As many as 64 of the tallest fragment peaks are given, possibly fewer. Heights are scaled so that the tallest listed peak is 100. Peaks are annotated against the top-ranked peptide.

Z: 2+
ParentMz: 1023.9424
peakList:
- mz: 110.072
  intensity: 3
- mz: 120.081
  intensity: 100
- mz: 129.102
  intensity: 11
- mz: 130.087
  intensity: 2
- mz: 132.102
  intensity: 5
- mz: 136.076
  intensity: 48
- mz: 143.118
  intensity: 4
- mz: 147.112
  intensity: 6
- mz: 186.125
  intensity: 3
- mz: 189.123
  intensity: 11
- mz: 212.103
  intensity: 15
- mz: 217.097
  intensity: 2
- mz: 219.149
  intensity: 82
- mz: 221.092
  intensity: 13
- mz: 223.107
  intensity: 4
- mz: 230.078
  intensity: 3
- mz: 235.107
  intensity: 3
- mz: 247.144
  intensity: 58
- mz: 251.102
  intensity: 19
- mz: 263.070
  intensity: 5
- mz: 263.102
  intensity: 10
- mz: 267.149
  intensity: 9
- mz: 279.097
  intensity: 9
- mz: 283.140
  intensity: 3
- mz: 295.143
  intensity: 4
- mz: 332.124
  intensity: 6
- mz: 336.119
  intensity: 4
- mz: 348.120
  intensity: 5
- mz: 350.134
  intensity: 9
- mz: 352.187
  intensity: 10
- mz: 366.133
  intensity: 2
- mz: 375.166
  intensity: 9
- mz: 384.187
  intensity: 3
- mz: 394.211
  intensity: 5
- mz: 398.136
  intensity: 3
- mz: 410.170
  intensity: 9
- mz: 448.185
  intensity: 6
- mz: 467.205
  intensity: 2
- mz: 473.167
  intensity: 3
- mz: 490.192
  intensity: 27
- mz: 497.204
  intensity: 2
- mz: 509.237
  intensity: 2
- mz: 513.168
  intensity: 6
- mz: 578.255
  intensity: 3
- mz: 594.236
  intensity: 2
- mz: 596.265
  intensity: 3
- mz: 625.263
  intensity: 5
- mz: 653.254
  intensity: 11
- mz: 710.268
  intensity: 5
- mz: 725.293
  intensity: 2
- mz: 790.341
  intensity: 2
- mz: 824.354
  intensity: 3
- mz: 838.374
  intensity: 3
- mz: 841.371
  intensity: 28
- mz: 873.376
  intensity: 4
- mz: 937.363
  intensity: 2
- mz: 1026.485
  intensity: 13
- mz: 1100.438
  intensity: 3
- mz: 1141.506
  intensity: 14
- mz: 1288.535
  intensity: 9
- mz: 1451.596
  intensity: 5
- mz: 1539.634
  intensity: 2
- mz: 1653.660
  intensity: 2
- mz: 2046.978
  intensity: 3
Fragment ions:
  120.081 imm F
  132.102 y1
  136.076 imm Y
  189.123 y2
  212.103 internal PN
  219.149 a2
  221.092 internal YG
  223.107 internal SY-CO
  235.107 internal FD-CO
  247.144 b2
  251.102 internal SY
  263.070 internal M[+15.9949]D
  263.102 internal FD
  267.149 internal FF-CO
  279.097 internal YD
  295.143 internal FF
  332.124 internal FDS-H2O
  336.119 internal DYG
  350.134 internal FDS
  352.187 y3
  375.166 internal PNY
  394.211 b3
  398.136 internal SYM[+15.9949]
  410.170 internal FFD
  448.185 internal M[+15.9949]DGK
  467.205 y4
  490.192 internal PNYD
  497.204 internal FFDS
  509.237 b4
  578.255 b5-H2O
  596.265 b5
  653.254 internal PNYDY
  824.354 y7-NH3
  841.371 y7
  1026.485 y9
  1141.506 y10
  1288.535 y11
  1451.596 y12
  1653.660 y14
Top candidate: VFFDSYM[+15.9949]DGKPNYDYGL - 99%
Mods: oxidation on M7; Formula: C95H127N19O30S; Calculated mass: 2045.8717 Da; Error: -0.7 ppm; Cleavages seen: 12 of 16; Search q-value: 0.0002; Residues whose order the peaks leave open: V1-F2, G9-K10, P11-Y13

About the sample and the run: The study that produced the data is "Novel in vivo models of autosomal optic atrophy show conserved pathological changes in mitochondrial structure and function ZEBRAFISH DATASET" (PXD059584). Organism(s): Danio rerio. Sample details: material: larval heads. The proteins had been digested by trypsin. Run on Q Exactive. The peak lists were processed by MaxQuant, which moves fragments of known charge to their 1+ m/z.